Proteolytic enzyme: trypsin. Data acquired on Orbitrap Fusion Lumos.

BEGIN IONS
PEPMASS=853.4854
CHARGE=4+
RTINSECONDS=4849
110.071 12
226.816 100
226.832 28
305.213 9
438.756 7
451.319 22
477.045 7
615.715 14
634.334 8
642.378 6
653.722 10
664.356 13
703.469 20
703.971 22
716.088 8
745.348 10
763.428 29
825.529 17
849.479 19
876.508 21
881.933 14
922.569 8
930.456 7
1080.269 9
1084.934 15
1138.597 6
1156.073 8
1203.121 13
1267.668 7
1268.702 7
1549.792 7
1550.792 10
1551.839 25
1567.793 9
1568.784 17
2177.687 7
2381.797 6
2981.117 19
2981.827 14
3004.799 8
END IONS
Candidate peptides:
1) [TMTpro]-SGQSVIFNESVDHGPFPLAQLK[TMTpro]K[TMTpro]: high, 90%
Monoisotopic mass: 3409.9180 Da; Intensity explained: 38%
Peak annotations:
110.071  imm(H)
305.213  whole tag
451.319  y1
653.722  y12+++
664.356  b4
703.469  y7++
703.971  y7++ 13C
763.428  b5
825.529  y9++
876.508  b6
922.569  y11++
1549.792  b12-H2O
1550.792  b12-H2O 13C
1567.793  b12
1568.784  b12 13C